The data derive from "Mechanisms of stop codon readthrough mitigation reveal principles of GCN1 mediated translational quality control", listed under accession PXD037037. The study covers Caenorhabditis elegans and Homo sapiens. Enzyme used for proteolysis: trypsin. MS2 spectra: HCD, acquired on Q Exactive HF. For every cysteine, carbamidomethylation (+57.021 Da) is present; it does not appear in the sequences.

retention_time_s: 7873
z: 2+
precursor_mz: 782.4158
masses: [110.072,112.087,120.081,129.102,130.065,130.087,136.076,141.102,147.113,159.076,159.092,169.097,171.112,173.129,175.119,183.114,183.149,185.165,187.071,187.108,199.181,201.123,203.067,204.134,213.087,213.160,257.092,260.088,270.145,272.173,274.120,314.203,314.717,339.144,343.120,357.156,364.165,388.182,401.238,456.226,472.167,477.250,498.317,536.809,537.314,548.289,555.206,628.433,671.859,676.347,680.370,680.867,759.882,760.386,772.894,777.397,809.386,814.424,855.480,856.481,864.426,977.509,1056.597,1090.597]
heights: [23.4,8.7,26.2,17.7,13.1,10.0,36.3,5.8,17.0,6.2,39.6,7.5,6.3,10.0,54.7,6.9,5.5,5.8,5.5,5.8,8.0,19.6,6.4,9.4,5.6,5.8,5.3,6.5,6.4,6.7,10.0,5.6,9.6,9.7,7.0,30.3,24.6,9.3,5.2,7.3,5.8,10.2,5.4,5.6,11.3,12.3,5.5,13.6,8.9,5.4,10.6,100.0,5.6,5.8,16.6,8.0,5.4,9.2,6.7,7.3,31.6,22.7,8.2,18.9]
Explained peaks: 129.102 y1-H2O+ | 130.087 y1-NH3+ | 147.113 y1+ | 159.092 immonium W | 173.129 TV-CO internal | 183.114 TV-H2O internal | 185.165 VL-CO internal | 187.108 y2-NH3+ | 201.123 TV internal | 204.134 y2+ | 213.160 VL internal | 274.120 b2+ | 357.156 b3-H2O+ | 364.165 y3+ | 388.182 STQA internal | 401.238 STVL internal | 456.226 b4-H2O+ | 477.250 y4+ | 548.289 y5+ | 676.347 y6+ | 680.370 y13-H2O++ | 680.867 y13-NH3++ | 777.397 y7+ | 864.426 y8+ | 977.509 y9+ | 1090.597 y10+
Possible sequences:
#1 WSTVLISTQALCGK | 99%
Formula: C69H114N18O21S
Theoretical neutral mass: 1562.8127 Da
Source protein: Nicotinic receptor-associated protein 1 (gem-4, Q22422)
Organism: Caenorhabditis elegans